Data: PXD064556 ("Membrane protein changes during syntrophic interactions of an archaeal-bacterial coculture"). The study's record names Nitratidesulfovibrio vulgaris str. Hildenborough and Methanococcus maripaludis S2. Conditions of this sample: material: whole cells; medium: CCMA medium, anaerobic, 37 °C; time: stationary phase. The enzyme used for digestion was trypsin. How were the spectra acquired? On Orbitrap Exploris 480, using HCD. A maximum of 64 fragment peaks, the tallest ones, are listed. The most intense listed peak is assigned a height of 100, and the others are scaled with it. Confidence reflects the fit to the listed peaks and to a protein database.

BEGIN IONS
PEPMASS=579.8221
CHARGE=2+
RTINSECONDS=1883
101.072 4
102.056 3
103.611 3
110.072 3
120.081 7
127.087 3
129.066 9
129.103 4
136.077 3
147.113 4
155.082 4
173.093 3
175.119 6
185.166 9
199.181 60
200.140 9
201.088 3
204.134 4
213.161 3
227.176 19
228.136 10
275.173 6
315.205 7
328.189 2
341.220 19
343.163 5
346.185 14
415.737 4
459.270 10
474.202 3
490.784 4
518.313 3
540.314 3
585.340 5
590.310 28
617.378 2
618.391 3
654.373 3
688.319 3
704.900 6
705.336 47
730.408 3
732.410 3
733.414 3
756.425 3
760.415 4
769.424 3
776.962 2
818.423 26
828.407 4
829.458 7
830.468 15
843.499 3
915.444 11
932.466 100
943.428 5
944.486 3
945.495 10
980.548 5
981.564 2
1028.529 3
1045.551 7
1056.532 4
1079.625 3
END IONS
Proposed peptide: LINLDMIGNR
Assignment confidence: firm
Modified residues: none
Formula: C49H87N15O15S
Mass error: +6.0 ppm
Matched intensity: 65%
Cleavages seen: 8 of 9
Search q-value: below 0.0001
Taxon: Nitratidesulfovibrio vulgaris
Measured neutral mass: 1157.630 Da
Peak annotations: 175.12 (y1), 199.18 (a2), 200.14 (internal IN-CO), 227.18 (b2), 228.14 (internal IN), 341.22 (b3), 343.16 (internal NLD), 346.19 (y3), 459.27 (y4), 474.20 (internal NLDM), 590.31 (y5), 705.34 (y6), 818.42 (y7), 915.44 (y8-NH3), 932.47 (y8), 1028.53 (y9-NH3), 1045.55 (y9)
Likely also present: AGAETDIVHINDLIAGK [z=3] - 129.07 (b2), 147.11 (y1), 204.13 (y2), 275.17 (y3), 730.41 (y7), 843.50 (y8), 1079.63 (y10)